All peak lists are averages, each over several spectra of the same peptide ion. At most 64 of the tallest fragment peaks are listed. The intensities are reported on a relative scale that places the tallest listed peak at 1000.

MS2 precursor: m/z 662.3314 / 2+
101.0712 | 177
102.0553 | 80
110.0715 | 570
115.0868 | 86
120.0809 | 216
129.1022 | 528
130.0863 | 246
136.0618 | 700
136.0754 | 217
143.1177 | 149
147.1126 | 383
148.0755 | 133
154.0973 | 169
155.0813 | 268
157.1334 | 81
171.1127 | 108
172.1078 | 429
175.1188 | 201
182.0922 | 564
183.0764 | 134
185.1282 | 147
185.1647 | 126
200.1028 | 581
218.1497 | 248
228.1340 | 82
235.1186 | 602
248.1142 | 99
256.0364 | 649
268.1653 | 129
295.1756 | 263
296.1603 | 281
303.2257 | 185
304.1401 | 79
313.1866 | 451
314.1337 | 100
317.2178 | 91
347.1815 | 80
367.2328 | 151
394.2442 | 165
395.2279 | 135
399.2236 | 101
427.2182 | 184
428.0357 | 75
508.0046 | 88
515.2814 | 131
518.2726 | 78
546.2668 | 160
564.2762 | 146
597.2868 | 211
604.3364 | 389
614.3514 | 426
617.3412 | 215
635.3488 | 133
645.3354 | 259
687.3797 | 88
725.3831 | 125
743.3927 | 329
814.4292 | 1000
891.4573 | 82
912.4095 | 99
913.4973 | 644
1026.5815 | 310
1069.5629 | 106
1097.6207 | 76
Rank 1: QAIVAEVS(ph)EVAK
Match probability: 0.99
PTMs: phosphorylation on S8
Formula: C54H95N14O22P
Monoisotopic mass: 1322.6483 Da
Bond coverage: 6 of 11
Source protein: Large ribosomal subunit protein uL10 (rplJ, P0A7J3)
Organism: Escherichia coli
Peaks accounted for: {"147.1126": "y1", "218.1497": "y2", "317.2178": "y3", "912.4095": "y8", "200.1028": "b2", "313.1866": "b3", "129.1022": "y1-18", "130.0863": "y1-17", "515.2814": "y5-98", "614.3514": "y6-98", "743.3927": "y7-98", "814.4292": "y8-98", "913.4973": "y9-98", "1026.5815": "y10-98", "1097.6207": "y11-98", "182.0922": "b2-18", "183.0764": "b2-17", "295.1756": "b3-18", "296.1603": "b3-17", "394.2442": "b4-18", "395.2279": "b4-17", "101.0712": "a1", "172.1078": "a2", "143.1177": "internal-VA-28", "157.1334": "internal-AI-28", "171.1127": "internal-VA", "185.1282": "internal-AI", "399.2236": "internal-VAEV", "102.0553": "imm E"}

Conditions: Sample from Escherichia coli. Peptide fragmentation: HCD.